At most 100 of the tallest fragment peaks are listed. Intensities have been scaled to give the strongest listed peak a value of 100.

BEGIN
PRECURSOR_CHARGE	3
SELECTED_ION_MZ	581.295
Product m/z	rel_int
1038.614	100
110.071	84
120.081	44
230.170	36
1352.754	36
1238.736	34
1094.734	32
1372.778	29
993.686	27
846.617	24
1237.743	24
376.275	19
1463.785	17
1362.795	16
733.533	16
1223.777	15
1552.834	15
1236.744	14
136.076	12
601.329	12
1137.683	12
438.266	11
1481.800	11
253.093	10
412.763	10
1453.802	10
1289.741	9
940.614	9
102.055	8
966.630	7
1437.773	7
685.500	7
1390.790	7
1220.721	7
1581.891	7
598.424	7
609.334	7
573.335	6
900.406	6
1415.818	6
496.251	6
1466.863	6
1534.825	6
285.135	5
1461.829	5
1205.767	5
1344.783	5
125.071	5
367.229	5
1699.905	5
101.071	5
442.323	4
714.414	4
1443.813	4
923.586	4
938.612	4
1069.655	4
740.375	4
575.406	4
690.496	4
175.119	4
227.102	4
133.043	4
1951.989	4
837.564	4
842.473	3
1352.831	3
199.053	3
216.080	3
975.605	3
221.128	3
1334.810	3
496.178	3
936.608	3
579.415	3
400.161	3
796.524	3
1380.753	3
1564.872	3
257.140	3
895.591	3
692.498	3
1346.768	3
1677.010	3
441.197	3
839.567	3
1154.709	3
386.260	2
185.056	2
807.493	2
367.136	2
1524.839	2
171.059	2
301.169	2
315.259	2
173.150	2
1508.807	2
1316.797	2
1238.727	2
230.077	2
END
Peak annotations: 175.119 y1; 496.251 y4; 609.334 y5; 740.375 y6; 900.406 y7; 367.229 b1; 438.266 b2; 601.329 b3; 301.169 b3++; 714.414 b4; 842.473 b5; 573.335 a3; 101.071 imm Q; 110.071 imm H; 133.043 imm C(cam); 136.076 imm Y; 230.170 tag ion
First choice: (+229.16)-HAYLQC(+57.02)MLASYR 0.99
Modified residues: a TMT 6/10/11-plex tag on the N-terminus and carbamidomethylation on C6; Chemical formula: C74[13C]4H121N20[15N]O20S2; Monoisotopic mass: 1740.8643 Da; Explained intensity: 22%; Protein: Stalled ribosome sensor GCN1 (GCN1, Q92616); Residues: 444-455; Observed mass: 1740.863 Da

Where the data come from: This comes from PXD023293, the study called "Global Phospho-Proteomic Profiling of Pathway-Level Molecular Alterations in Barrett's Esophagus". Sample species: Homo sapiens. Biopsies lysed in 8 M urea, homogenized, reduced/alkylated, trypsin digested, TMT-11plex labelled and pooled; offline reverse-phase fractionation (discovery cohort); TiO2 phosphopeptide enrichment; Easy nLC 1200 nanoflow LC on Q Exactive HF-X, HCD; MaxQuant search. The sample: material: esophageal biopsy; multiplexed: Barrett's esophagus, paired adjacent normal and non-Barrett's control biopsies. The proteins were cleaved with trypsin. Mass spectrometer used: Q Exactive HF-X. Fragment m/z values are singly charged equivalents where a charge could be assigned, and as recorded otherwise.